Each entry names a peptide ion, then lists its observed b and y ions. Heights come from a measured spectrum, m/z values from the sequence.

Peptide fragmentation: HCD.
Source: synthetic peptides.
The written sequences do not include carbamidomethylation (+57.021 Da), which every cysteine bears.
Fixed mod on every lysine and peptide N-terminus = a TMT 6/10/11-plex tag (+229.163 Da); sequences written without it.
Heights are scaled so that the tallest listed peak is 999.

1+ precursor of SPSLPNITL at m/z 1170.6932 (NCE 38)
233.150:40 (y2);317.202:689 (b1);414.255:30 (b2);501.287:999 (b3)
557.329:70 (y5);614.371:549 (b4);670.413:10 (y6);711.424:20 (b5)
825.467:210 (b6);854.498:10 (y8);938.551:40 (b7);1039.599:10 (b8)

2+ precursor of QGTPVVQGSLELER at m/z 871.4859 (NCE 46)
175.119:999 (y1);304.162:110 (y2);358.229:699 (b1);415.250:609 (b2)
417.246:230 (y3);516.298:759 (b3);546.288:70 (y4);613.351:40 (b4)
659.372:60 (y5);712.419:629 (b5);746.404:50 (y6);803.426:100 (y7)
811.488:210 (b6);931.484:60 (y8);939.546:30 (b7);1030.553:60 (y9)
1083.600:20 (b9);1129.621:20 (y10);1226.674:110 (y11)

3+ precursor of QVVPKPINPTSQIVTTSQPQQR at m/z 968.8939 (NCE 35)
175.119:190 (y1);303.178:50 (y2);358.229:819 (b1);431.236:20 (y3)
457.297:959 (b2);505.842:829 (b5(2+));528.289:370 (y4);554.368:150 (b6(2+))
556.366:999 (b3);610.910:370 (b7(2+));656.347:90 (y5);667.932:779 (b8(2+))
716.458:60 (b9(2+));743.379:180 (y6);766.982:120 (b10(2+));810.498:130 (b11(2+))
844.427:240 (y7);874.527:320 (b12(2+));931.069:210 (b13(2+));945.475:539 (y8)
980.603:80 (b14(2+));1010.676:190 (b5);1031.127:50 (b15(2+));1044.543:649 (y9)
1126.632:30 (y18(2+));1157.627:310 (y10);1175.158:290 (y19(2+));1220.813:60 (b7)
1224.692:70 (y20(2+));1274.226:30 (y21(2+));1285.686:190 (y11);1334.856:110 (b8)
1365.781:40 (b21(2+));1372.718:330 (y12);1473.766:120 (y13);1570.818:659 (y14)
1684.861:210 (y15);1894.998:310 (y17)

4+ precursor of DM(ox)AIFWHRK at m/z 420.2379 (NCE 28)
334.866:30 (y5(3+));335.222:40 (y3(2+));345.197:70 (b1);376.276:20 (y1)
428.261:160 (y4(2+));492.233:140 (b2);501.795:999 (y5(2+));558.337:130 (y6(2+))
563.270:220 (b3);593.856:30 (y7(2+));676.354:20 (b4)

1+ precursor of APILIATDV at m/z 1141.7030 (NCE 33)
233.113:10 (y2);301.207:589 (b1);334.161:20 (y3);398.260:100 (b2)
405.198:10 (y4);511.344:490 (b3);518.282:20 (y5);624.428:999 (b4)
631.366:10 (y6);737.512:659 (b5);808.549:380 (b6);841.503:60 (y8)
909.597:110 (b7);1024.624:210 (b8)

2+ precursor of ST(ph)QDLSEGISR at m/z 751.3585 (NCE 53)
175.119:999 (y1);262.151:240 (y2);317.202:450 (b1);375.235:50 (y3)
432.257:500 (y4);561.299:50 (y5);648.331:70 (y6);741.302:60 (b4)
761.415:190 (y7)

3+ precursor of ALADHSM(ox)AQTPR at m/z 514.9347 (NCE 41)
175.119:70 (y1);272.172:120 (y2);301.207:130 (b1);369.211:200 (b5(2+))
373.219:50 (y3);412.727:100 (b6(2+));414.291:150 (b2);485.328:140 (b3)
486.245:30 (b7(2+));501.278:80 (y4);521.763:20 (b8(2+));572.315:210 (y5)
600.355:999 (b4);719.350:20 (y6);737.414:20 (b5);806.383:30 (y7)